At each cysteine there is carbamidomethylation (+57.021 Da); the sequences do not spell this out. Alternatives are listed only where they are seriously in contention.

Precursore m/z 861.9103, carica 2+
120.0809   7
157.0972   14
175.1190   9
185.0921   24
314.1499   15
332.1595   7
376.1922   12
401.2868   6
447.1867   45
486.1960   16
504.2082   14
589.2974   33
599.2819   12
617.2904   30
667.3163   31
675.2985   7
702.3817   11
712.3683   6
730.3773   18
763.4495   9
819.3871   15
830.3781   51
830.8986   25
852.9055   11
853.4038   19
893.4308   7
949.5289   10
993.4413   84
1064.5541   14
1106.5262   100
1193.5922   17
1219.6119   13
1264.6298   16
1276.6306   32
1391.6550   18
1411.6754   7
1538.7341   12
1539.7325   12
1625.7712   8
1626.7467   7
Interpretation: PSFDGILYYYQSGGR
Assignment confidence: confident, 99%
Chemical formula: C80H111N19O24 | Error: +0.6 ppm | Measured neutral mass: 1721.806 Da | Order taken from the database: Y10-Q11, S12-G14
Annotation: 120.08 is immonium F, 157.10 is a2, 175.12 is y1, 185.09 is b2, 314.15 is b3-H2O, 332.16 is b3, 376.19 is y4, 447.19 is b4, 486.20 is b5-H2O, 504.21 is b5, 589.30 is a6, 599.28 is b6-H2O, 617.29 is b6, 667.32 is y6, 702.38 is a7, 712.37 is b7-H2O, 730.38 is b7, 830.38 is y7, 852.91 is p-H2O^2, 853.40 is p-NH3^2, 893.43 is b8, 993.44 is y8, 1106.53 is y9, 1219.61 is y10, 1276.63 is y11, 1391.66 is y12, 1538.73 is y13, 1539.73 is y13+i, 1625.77 is y14

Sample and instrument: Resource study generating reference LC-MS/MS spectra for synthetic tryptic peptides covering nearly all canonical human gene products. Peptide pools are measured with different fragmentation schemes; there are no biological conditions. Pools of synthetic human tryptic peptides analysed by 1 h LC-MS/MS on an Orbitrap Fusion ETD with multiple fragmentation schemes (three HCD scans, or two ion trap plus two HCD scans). Recorded for this sample: run type: standard. Peptides were fragmented with HCD. No biological sample was used; the peptides were synthesised.